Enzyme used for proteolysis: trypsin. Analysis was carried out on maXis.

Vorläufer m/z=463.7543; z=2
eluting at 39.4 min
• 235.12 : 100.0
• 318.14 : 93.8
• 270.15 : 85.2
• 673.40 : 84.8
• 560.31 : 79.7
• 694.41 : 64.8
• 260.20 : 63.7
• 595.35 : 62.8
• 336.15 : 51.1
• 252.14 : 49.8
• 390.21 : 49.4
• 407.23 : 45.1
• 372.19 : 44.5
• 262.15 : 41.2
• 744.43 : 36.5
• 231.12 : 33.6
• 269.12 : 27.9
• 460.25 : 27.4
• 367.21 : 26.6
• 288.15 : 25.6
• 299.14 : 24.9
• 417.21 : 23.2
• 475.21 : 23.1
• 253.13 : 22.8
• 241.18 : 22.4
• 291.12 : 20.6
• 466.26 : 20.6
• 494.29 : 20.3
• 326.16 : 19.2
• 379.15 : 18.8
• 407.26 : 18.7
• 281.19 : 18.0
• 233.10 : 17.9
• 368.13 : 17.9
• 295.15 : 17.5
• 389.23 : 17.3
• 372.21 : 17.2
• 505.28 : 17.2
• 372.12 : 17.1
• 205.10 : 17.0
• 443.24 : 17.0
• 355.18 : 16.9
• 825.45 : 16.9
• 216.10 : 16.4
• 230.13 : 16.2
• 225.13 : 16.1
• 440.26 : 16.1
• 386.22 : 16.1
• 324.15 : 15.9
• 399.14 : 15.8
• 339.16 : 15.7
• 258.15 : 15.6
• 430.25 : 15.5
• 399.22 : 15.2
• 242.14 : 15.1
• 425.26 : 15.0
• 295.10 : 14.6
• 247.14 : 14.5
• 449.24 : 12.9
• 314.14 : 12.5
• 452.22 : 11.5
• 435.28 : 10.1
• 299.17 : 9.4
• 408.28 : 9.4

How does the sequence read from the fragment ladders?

The precursor at m/z 463.7543, charge 2+, has a neutral mass of 925.494 Da.

The y-ion series, read from the C-terminus, with a start of 19.018 (water plus a proton):
y2 260.20: +241.18 = a gap (could be K + L/I, in either order)
y3 407.26: +147.06 = F
y4 494.29: +87.03 = S
y5 595.35: +101.06 = T
y6 694.41: +99.06 = V
y7 825.45: +131.04 = M
Taking the last y ion from MH+ leaves 101.05 = T

These singly charged ions give only part of the sequence: TMVTSF[241.18].

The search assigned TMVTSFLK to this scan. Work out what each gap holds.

241.18 Da is LK, whose residues add up to 241.179.
Its calculated mass is 925.494 Da, and the precursor gives 925.494.

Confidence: very high
Identified fragments: 694.41: y6 | 260.20: y2 | 595.35: y5 | 494.29: y4 | 407.26: y3 | 233.10: b2 | 205.10: a2 | 825.45: y7